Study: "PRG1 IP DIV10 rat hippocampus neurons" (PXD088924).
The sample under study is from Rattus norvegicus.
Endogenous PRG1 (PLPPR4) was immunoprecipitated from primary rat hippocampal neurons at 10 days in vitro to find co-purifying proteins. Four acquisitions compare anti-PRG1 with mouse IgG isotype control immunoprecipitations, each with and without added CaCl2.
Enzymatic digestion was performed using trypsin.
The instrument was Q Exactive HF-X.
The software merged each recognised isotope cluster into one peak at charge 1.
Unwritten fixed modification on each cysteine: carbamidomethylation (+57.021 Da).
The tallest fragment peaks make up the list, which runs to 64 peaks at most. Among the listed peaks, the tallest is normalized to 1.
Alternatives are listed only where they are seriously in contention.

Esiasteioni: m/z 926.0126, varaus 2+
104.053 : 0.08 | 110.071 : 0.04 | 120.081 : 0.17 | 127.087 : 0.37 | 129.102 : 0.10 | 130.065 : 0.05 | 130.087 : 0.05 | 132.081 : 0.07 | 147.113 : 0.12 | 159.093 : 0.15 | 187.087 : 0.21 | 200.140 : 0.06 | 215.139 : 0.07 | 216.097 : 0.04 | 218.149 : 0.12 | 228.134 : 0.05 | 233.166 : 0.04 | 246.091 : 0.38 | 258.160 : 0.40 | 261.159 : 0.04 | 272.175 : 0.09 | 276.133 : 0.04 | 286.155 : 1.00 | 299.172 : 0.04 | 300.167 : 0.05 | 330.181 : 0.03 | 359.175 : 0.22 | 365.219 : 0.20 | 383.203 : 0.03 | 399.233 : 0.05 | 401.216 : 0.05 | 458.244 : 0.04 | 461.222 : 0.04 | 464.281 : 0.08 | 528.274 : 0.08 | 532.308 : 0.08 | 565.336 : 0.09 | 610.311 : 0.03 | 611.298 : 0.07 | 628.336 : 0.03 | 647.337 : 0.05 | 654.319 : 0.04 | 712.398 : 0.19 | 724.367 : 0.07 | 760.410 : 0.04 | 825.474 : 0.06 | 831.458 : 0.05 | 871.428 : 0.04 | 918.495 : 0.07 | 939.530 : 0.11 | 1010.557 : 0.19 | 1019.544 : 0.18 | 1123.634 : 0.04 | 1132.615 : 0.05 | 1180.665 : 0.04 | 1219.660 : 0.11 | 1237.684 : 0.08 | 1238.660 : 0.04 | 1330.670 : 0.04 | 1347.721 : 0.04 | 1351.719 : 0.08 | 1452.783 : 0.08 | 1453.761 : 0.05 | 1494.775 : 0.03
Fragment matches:
b2	286.16
a2	258.16
y3	365.22
y9	1010.56
y6	712.40
imm(F)	120.08
imm(W)	159.09
y1	147.11
y2	218.15
y12-18	1219.66
y8	939.53
y1-18	129.10
y5	565.34
int. WI-28	272.18
y13	1351.72
y4	464.28
y14	1452.78
y12	1237.68
int. IT	215.14
y2-18	200.14
y7	825.47
int. NI	228.13
y1-17	130.09
int. WI	300.17
b3	399.23
int. WIT	401.22
int. TN	216.10
y11	1180.67
b6-17	654.32
y10	1123.63
int. IF	261.16
int. WIT-18	383.20
Interpretation: VWITNGGLANIFTVFAK
How sure: 99%
Calculated mass: 1850.0091 Da
Explained intensity: 60%
Bond coverage: 15 of 16
From protein: Complex I assembly factor ACAD9, mitochondrial (Acad9, B1WC61)
Location: 216-232
Taxon: Rattus norvegicus
Precursor neutral mass: 1850.011 Da
Order not fixed by the main ion series: V1-W2